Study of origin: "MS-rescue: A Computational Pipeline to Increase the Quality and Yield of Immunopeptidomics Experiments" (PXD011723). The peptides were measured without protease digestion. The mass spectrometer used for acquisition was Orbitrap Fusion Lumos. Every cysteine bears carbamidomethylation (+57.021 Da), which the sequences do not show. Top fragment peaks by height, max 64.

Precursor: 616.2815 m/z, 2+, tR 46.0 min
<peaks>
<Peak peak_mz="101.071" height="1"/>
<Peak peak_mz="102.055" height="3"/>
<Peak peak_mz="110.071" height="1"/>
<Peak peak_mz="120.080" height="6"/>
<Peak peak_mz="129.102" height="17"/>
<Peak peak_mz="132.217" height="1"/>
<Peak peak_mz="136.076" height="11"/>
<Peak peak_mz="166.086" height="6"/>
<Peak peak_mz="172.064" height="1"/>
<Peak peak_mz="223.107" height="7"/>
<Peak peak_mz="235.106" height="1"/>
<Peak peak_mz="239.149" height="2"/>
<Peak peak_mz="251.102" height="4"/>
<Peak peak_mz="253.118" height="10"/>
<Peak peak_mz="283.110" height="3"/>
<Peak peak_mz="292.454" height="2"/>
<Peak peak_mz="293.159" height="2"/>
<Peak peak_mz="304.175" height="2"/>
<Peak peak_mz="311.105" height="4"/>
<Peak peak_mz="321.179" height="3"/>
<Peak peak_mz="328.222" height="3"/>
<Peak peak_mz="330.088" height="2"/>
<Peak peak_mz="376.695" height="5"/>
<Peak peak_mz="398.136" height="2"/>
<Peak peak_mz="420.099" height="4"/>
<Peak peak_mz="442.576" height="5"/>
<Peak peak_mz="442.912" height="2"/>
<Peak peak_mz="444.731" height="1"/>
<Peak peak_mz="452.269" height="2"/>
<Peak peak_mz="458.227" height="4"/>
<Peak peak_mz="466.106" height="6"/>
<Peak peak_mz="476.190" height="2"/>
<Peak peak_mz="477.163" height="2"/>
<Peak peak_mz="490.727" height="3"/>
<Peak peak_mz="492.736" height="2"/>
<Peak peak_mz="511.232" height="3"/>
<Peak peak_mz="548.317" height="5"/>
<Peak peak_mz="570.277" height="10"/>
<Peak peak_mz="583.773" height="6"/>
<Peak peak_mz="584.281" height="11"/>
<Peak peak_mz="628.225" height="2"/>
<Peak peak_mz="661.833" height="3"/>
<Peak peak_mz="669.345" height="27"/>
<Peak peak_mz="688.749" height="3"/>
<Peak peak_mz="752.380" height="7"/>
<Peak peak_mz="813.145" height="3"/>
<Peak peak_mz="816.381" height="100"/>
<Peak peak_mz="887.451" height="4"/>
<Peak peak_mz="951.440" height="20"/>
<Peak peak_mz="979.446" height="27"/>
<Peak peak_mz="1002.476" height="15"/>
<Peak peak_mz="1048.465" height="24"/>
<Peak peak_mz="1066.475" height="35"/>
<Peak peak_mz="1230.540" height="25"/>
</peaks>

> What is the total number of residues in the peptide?
9 residues.

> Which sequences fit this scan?
FRHEVM[Oxidation]YSF
Certainty: 99%

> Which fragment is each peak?
ion	m/z
y1	166.086
y2	253.118
b2	304.175
b4	570.277
b5	669.345
b6	816.381
b7	979.446
b8	1066.475
y2-H2O	235.106
b6-CH4SO	752.380
b8-CH4SO	1002.476
b8-H2O	1048.465
precursor-CH4SO(2+)	584.281
YS-CO internal	223.107
YS internal	251.102
M[Oxidation]Y-CO internal	283.110
M[Oxidation]Y internal	311.105
M[Oxidation]YS internal	398.136
Imm-E	102.055
Imm-H	110.071
Imm-F	120.080
Imm-Y	136.076

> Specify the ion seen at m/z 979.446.
Peak at m/z 979.446, assigned b7: the first 7 residues (FRHEVMY), charge 1+.

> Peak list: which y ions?
y1 and y2.

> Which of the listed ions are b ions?
b2, b4, b5, b6, b7 and b8.

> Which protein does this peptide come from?
Ubiquitin carboxyl-terminal hydrolase 20 (USP20, Q9Y2K6), residues 589 to 597.